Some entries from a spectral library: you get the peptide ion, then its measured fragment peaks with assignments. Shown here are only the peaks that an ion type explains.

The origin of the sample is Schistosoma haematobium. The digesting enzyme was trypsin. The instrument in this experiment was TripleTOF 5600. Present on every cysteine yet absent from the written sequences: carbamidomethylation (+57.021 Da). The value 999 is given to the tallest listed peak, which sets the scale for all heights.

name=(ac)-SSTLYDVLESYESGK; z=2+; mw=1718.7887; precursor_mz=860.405
idx|m/z|Abundance|label
1|86.097|176|L/I immonium
2|129.103|168|y1-18
3|187.145|85|int. TL-28
4|199.071|141|b2-18
5|215.139|106|int. TL
6|243.135|176|int. LE
7|279.099|164|int. YD
8|291.163|380|y3
9|293.114|141|int. YE
10|300.119|999|b3-18
11|318.130|505|b3
12|328.186|82|int. DVL
13|378.169|176|int. YDV
14|402.194|191|y4-18
15|413.204|869|b4-18
16|420.212|235|y4
17|431.207|305|b4
18|583.273|195|y5
19|670.303|447|y6
20|781.334|94|y7-18
21|799.355|330|y7
22|808.367|168|b7
23|1011.498|164|y9
24|1126.533|129|y10
25|1289.588|658|y11
Conf.: 99%

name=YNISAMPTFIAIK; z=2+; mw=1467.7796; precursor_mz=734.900
idx|m/z|Abundance|label
1|86.097|129|L/I immonium
2|120.082|77|F immonium
3|136.076|525|Y immonium
4|199.108|114|int. PT
5|250.120|138|a2
6|260.201|110|y2
7|261.086|250|b2-17
8|278.116|999|b2
9|328.167|172|int. PTF-18
10|331.238|215|y3
11|346.179|310|int. PTF
12|391.198|78|b3
13|444.326|183|y4
14|459.266|157|int. PTFI
15|461.199|77|b4-17
16|530.298|344|int. PTFIA
17|532.247|89|b5-17
18|549.275|77|b5
19|591.392|112|y5
20|643.388|164|int. PTFIAI
21|789.490|887|y7
22|920.521|190|y8
23|991.572|362|y9
24|1078.599|577|y10
25|1191.685|353|y11
Conf.: 99%

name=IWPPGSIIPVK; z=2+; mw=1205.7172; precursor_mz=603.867
idx|m/z|Abundance|label
1|86.097|150|L/I immonium
2|130.087|65|y1-17
3|147.111|152|y1
4|159.091|85|W immonium
5|242.114|98|int. PGS
6|246.182|72|y2
7|272.177|411|a2
8|300.173|431|b2
9|343.237|450|y3
10|355.198|196|int. PGSI
11|452.252|411|int. PPGSI
12|456.319|111|y4
13|468.283|196|int. PGSII
14|533.286|52|b5-18
15|547.330|91|y10(2+)
16|565.336|873|int. PPGSII
17|569.404|65|y5
18|656.439|60|y6
19|810.512|803|y8
20|907.564|999|y9
Conf.: 99%

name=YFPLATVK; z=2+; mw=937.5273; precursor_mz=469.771
idx|m/z|Abundance|label
1|86.099|32|L/I immonium
2|120.081|134|F immonium
3|136.076|233|Y immonium
4|147.111|35|y1
5|183.150|81|int. PL-28
6|201.125|18|y4-17(2+)
7|211.146|131|int. PL
8|246.182|28|y2
9|282.184|88|int. PLA
10|283.146|482|a2
11|311.145|53|b2
12|347.230|66|y3
13|383.229|46|int. PLAT
14|418.267|110|y4
15|482.301|28|int. PLATV
16|610.399|32|y6-18
17|628.407|999|y6
Conf.: 95%